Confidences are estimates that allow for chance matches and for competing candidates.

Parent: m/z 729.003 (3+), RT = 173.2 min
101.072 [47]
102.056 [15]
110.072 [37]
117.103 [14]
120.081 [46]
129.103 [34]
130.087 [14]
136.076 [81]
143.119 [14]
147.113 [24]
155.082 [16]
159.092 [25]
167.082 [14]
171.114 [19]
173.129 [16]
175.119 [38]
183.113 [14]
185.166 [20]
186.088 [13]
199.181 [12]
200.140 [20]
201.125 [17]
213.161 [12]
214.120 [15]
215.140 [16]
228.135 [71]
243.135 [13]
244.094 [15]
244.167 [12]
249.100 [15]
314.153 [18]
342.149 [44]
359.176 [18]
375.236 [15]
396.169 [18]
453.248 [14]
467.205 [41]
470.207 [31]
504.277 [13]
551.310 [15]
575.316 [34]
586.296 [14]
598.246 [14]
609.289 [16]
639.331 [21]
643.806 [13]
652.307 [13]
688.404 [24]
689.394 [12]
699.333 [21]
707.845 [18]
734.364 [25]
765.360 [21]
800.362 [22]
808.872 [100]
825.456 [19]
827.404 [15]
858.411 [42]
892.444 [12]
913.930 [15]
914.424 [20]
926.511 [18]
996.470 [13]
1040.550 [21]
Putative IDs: {"(-17.03)-QMVQVSDQDMNTHLAEISR": "99%"}
Modified residues: cyclisation to pyroglutamate on the N-terminus
Matched intensity: 46%
Cleavages seen: 15 of 18
Protein match: Plexin-B2 (PLXNB2, O15031)
Residues: 1761-1779
Taxon: Homo sapiens
Measured neutral mass: 2183.987 Da
Order taken from the database: Q1-V3, I17-S18
Fragment matches: 101.072 = imm(Q), 102.056 = imm(E), 110.072 = imm(H), 175.119 = y1, 314.153 = a3, 342.149 = b3, 359.176 = int MVQ, 375.236 = y3, 470.207 = b4, 504.277 = y4, 575.316 = y5, 586.296 = y10^2, 643.806 = y11^2, 688.404 = y6, 699.333 = y12-17^2, 707.845 = y12^2, 765.360 = y13^2, 800.362 = y14-17^2, 808.872 = y14^2, 825.456 = y7, 858.411 = y15^2, 913.930 = y16-17^2, 914.424 = y16-17^2 M+1, 926.511 = y8, 1040.550 = y9

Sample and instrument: Organism: Homo sapiens. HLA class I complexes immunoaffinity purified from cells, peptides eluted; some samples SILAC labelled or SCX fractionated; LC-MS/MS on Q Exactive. Fragmentation by HCD.